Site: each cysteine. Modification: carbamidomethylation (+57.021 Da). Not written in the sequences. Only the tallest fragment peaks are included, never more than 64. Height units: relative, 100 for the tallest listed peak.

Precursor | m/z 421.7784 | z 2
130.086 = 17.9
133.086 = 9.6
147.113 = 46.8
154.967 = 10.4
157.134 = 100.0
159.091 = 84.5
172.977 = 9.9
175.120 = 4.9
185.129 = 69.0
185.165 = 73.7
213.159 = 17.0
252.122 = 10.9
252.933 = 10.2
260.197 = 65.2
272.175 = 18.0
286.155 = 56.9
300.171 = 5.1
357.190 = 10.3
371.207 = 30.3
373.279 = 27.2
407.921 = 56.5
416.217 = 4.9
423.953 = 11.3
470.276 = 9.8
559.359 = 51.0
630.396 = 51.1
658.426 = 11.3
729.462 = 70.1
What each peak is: 130.09 [y1-NH3]; 147.11 [y1]; 157.13 [a2]; 159.09 [immonium W]; 185.13 [b2]; 260.20 [y2]; 272.18 [WL-CO internal]; 286.16 [VW internal]; 300.17 [WL internal]; 357.19 [AVW internal]; 373.28 [y3]; 470.28 [b4]; 559.36 [y4]; 658.43 [y5]; 729.46 [y6]
Peptide call: IAVWLLK - 99%
Modified residues: none | Molecular formula: C43H71N9O8 | Monoisotopic mass: 841.5426 Da | Error: -0.4 ppm | Matched intensity: 68% | Neutral mass: 841.542 Da | Specificity: one end was not made by the enzyme | Stretches of unproven order: none

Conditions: Proteolytic enzyme: trypsin. The mass spectrometer used for acquisition was Q Exactive.